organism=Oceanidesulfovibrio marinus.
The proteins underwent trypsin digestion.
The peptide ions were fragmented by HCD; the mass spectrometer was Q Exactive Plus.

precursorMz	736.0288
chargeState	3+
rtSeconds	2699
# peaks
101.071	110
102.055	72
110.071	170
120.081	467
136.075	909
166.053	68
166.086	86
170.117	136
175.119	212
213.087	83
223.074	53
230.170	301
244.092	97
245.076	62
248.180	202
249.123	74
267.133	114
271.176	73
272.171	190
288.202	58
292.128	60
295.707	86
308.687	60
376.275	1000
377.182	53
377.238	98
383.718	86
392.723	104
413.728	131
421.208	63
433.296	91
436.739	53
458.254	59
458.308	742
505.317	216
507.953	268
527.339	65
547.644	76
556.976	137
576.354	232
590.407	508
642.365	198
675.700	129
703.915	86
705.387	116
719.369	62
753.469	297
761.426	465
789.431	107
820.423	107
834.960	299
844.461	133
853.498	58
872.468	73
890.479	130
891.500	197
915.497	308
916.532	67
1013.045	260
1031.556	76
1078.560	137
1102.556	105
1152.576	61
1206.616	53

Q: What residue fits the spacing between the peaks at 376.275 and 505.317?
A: The gap comes to 129.042. The residue that fits is glutamate (E), residue mass 129.043.

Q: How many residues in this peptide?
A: The peptide is 15 residues long.

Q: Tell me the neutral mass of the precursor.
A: A neutral mass of 2205.065 Da follows from (m/z − 1.00728) × 3.

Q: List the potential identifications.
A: (tmt)-SPIDFTFDSM(ox)DEAEK(tmt), very high

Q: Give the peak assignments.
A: immonium E 102.055 | immonium F 120.081 | intact tag 230.170 | y1 376.275 | y2 505.317 | b3 527.339 | y3 576.354 | b4 642.365 | b5 789.431 | y5 820.423 | b6-H2O 872.468 | b6 890.479 | b8 1152.576

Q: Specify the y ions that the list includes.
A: y1, y2, y3 and y5.

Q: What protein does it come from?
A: Cysteine--tRNA ligase (cysS, A0ABX6NER0), residues 299 to 313.

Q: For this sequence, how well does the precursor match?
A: Using the theoretical m/z of 736.0257, one obtains an error of +4.2 ppm.

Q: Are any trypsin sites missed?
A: No missed sites.